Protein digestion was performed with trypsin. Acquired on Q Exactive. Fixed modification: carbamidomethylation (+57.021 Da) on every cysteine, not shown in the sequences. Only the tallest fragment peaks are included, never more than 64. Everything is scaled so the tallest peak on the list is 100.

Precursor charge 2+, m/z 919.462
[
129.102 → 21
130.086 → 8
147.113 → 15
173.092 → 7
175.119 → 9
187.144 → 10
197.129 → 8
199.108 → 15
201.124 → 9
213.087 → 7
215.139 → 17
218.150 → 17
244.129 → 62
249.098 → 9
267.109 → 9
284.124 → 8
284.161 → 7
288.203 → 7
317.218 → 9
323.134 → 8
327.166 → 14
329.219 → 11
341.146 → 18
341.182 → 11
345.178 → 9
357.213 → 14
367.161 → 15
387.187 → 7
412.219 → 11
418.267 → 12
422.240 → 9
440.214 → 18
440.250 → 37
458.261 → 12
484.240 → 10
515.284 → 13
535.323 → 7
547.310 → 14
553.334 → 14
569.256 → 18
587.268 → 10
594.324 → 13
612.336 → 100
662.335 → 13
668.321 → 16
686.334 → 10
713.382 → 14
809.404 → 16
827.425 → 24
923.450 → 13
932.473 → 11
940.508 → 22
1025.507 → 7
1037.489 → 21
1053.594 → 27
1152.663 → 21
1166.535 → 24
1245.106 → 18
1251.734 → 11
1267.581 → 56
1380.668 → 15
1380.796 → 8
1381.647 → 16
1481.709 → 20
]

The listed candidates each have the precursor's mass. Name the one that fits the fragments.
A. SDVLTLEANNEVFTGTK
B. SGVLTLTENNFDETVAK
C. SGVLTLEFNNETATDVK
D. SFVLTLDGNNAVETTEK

Answer: B
Matching b and y ions: 1 for A, 16 for B, 7 for C and 1 for D.

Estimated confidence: 0.99
Assigned peaks: 129.102 = y1-H2O; 130.086 = y1-NH3; 147.113 = y1; 201.124 = y2-NH3; 218.150 = y2; 244.129 = b3; 317.218 = y3; 329.219 = a4; 357.213 = b4; 418.267 = y4; 440.250 = b5-H2O; 458.261 = b5; 547.310 = y5; 553.334 = b6-H2O; 662.335 = y6; 809.404 = y7; 923.450 = y8; 1037.489 = y9; 1166.535 = y10; 1267.581 = y11; 1380.668 = y12; 1481.709 = y13
Probably mixed in: EATGVEVVLINTPPGDVK (2+, m/z 919.50): 515.284 = y5; 587.268 = b6; 612.336 = y6; 686.334 = b7; 713.382 = y7; 827.425 = y8; 940.508 = y9; 1053.594 = y10; 1152.663 = y11; 1251.734 = y12